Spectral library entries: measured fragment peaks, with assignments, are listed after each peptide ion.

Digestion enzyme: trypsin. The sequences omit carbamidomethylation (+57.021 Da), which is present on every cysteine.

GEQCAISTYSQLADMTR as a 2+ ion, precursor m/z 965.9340
101.07[0.06] immonium Q;
110.07[0.03];
120.08[0.05];
129.07[0.02];
129.10[0.09];
136.08[0.08] immonium Y;
138.05[0.03];
146.09[0.02];
147.11[0.06];
159.08[0.05] a2;
175.12[0.14] y1;
181.06[0.05];
185.16[0.02];
187.07[0.09] b2;
217.08[0.02];
224.10[0.02];
232.08[0.10] CA internal;
258.11[0.06] EQ internal;
272.07[0.03];
276.17[0.05] y2;
289.10[0.08] QC internal;
315.13[0.15] b3;
327.13[0.03];
332.16[0.06];
343.11[0.14];
345.16[0.09] CAI internal;
360.13[0.05] QCA internal;
400.13[0.03];
407.21[0.18] y3;
414.27[0.02];
428.19[0.02];
435.17[0.02];
455.19[0.03];
473.22[0.03] QCAI internal;
475.16[0.06] b4;
522.23[0.09] y4;
528.19[0.06] b5-H2O;
543.22[0.02];
546.20[0.12] b5;
593.27[0.15] y5;
614.26[0.02];
631.29[0.02] a6;
659.28[0.07] b6;
702.42[0.02];
706.35[0.10] y6;
817.39[0.03] y7-NH3;
829.45[0.03];
834.41[0.07] y7;
863.89[0.03] y15-H2O²⁺;
886.42[0.02];
921.44[0.27] y8;
1084.51[0.29] y9;
1167.54[0.02] y10-H2O;
1185.56[0.26] y10;
1221.60[0.03];
1236.56[0.06];
1254.58[0.03] y11-H2O;
1255.58[0.05];
1272.59[1.00] y11;
1293.68[0.02];
1336.69[0.02];
1385.67[0.32] y12;
1456.71[0.17] y13;
1616.73[0.09] y14
Chance of being right: 99%

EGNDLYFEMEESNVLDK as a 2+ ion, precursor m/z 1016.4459
110.07[0.13];
120.08[0.06] immonium F;
129.10[0.10] y1-H2O;
130.09[0.06] y1-NH3;
136.08[0.15] immonium Y;
147.11[0.14] y1;
169.06[0.08] b2-H2O;
229.12[0.06] DL internal;
230.08[0.06] ND internal;
243.13[0.05];
262.14[0.23] y2;
277.12[0.05] FE internal;
277.15[0.05] LY internal;
283.10[0.37] b3-H2O;
287.10[0.10] GND internal;
293.11[0.07];
301.11[0.08] b3;
343.16[0.07] NDL internal;
352.12[0.11];
355.16[0.15];
366.18[0.05];
370.13[0.07];
375.22[0.32] y3;
380.12[0.06];
381.10[0.14];
383.15[0.13];
395.18[0.11];
398.13[1.00] b4-H2O;
416.14[0.28] b4;
448.18[0.07];
466.19[0.12];
474.29[0.13] y4;
483.22[0.17];
484.20[0.27];
494.19[0.08];
501.23[0.23] a5;
511.21[0.32] b5-H2O;
512.19[0.08] b5-NH3;
529.22[0.17] b5;
534.18[0.11];
588.33[0.17] y5;
647.27[0.14];
674.28[0.14] b6-H2O;
675.27[0.07] b6-NH3;
675.36[0.27] y6;
690.35[0.06];
692.29[0.08] b6;
804.41[0.23] y7;
819.32[0.06];
900.48[0.06];
933.45[0.28] y8;
966.38[0.09];
1014.53[0.05];
1064.49[0.43] y9;
1129.45[0.06];
1175.52[0.11] y10-H2O;
1193.53[0.50] y10;
1200.59[0.08];
1271.11[0.05];
1340.60[0.87] y11;
1386.67[0.07];
1487.70[0.05];
1503.66[0.51] y12;
1616.74[0.07] y13
Chance of being right: 99%